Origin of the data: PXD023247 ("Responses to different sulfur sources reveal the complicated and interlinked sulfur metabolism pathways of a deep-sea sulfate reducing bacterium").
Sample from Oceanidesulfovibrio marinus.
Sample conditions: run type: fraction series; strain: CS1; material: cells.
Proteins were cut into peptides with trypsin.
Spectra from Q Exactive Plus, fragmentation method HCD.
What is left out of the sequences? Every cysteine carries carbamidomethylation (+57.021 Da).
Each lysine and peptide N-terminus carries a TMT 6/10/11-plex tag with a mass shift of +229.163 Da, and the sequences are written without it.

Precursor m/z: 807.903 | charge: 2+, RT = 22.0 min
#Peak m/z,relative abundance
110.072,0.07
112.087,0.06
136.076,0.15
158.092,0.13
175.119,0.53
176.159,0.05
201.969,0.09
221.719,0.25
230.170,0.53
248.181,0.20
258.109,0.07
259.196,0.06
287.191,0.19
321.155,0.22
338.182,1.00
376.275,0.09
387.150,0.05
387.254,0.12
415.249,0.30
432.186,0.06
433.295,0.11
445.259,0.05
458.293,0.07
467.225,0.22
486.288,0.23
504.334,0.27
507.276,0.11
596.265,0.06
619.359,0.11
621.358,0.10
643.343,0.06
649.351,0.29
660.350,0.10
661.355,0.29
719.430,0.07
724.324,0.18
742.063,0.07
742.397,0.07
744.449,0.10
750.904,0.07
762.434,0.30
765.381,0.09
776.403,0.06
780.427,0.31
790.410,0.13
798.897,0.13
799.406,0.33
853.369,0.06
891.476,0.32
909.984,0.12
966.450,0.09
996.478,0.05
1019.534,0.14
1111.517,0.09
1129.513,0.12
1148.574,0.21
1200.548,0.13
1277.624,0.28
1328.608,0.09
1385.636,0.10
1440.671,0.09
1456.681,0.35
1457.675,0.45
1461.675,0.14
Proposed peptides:
- GQAYLEQEEYR | 0.99
Elemental formula: C68[13C]4H108N17[15N]O24
Calculated mass: 1613.7888 Da
Intensity explained: 59%
Source protein: Tetratricopeptide repeat protein (DQK91_17545, A0A6P1ZC57)
Protein positions: 69-79
Organism: Oceanidesulfovibrio marinus
Order not shown by the fragments: none
Fragment annotation: 112.087 = Imm-R-NH3, 136.076 = Imm-Y, 158.092 = y1-NH3, 175.119 = y1, 230.170 = intact tag, 258.109 = int. EQ, 259.196 = a1, 287.191 = b1, 321.155 = y2-NH3, 338.182 = y2, 387.150 = int. EQE, 387.254 = a2, 415.249 = b2, 458.293 = a3, 467.225 = y3, 486.288 = b3, 596.265 = y4, 621.358 = a4, 649.351 = b4, 724.324 = y5, 762.434 = b5, 798.897 = p-H2O 2+, 853.369 = y6, 891.476 = b6, 966.450 = y7, 1019.534 = b7, 1129.513 = y8, 1148.574 = b8, 1200.548 = y9, 1277.624 = b9, 1328.608 = y10, 1440.671 = b10